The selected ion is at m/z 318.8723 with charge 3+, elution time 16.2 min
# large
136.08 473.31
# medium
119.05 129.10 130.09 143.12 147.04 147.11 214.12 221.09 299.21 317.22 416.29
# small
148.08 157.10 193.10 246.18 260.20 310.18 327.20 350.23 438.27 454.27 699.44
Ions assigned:
m/z 129.10: a2
m/z 130.09: y1-NH3
m/z 147.11: y1
m/z 157.10: b2
m/z 246.18: y2
m/z 350.23: y6++
m/z 699.44: y6
Top candidate: GVVPIKDVK
Confidence in the match: 99%
Alternative assignments: none
Chemical formula: C44H79N11O12
Monoisotopic mass: 953.5910 Da
Explained intensity: 17%
Backbone bonds with an ion: 4 of 8
From protein: Small ribosomal subunit protein bS16m (MRPS16, Q02608)
Residues: 58-66
Measured neutral mass: 953.595 Da

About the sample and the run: The biological source of the sample is Saccharomyces cerevisiae. Experimental condition: material: mitochondria; genotype: wild type; method: Orbitrap Exploris 480, DDA positive mode. Proteolysis was carried out with trypsin. Tandem mass spectra were obtained by HCD.